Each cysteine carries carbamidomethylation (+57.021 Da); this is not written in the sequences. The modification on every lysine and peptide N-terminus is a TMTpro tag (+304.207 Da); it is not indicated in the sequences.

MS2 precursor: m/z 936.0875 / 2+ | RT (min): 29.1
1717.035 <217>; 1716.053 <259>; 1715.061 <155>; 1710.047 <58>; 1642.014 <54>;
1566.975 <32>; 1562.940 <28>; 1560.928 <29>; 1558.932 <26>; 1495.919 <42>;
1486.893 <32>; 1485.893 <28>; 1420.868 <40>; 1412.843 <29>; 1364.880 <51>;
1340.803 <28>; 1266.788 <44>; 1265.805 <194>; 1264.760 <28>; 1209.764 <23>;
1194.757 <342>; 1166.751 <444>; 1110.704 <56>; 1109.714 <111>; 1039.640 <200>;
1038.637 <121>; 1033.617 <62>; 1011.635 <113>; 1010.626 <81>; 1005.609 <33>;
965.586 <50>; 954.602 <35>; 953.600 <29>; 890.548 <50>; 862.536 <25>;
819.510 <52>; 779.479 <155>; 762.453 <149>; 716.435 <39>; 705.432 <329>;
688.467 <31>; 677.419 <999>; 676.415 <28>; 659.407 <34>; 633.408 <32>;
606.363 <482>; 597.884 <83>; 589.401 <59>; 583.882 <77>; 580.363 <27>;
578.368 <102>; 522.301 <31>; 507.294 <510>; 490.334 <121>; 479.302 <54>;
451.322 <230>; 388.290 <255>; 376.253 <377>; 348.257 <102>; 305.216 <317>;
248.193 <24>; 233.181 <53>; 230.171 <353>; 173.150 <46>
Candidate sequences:
- AMVVGKPEK | firm
PTMs: only the fixed ones | Formula: C66[13C]21H150N14[15N]6O21S | Mass error: +3.9 ppm | Intensity explained: 64% | Taxon: Mus musculus
Interpreted peaks: [(677.419, "y3"), (507.294, "b2"), (606.363, "b3"), (1166.751, "y5"), (376.253, "b1"), (1194.757, "b6"), (705.432, "b4"), (305.216, "intact tag"), (451.322, "y1"), (1265.805, "y6"), (762.453, "b5"), (490.334, "int. GK"), (1109.714, "y4"), (348.257, "a1"), (578.368, "a3"), (597.884, "b6^2+"), (583.882, "y5^2+"), (589.401, "int. VGK"), (479.302, "a2"), (1364.880, "y7"), (1495.919, "y8"), (1420.868, "b8"), (659.407, "y3-18"), (633.408, "y6^2+"), (688.467, "int. VVGK"), (580.363, "y2")]

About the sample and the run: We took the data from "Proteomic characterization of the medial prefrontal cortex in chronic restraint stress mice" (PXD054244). Source organism: Mus musculus. Sample details: material: medial prefrontal cortex. Peptides were generated by digestion with trypsin. Spectra from Orbitrap Fusion Lumos.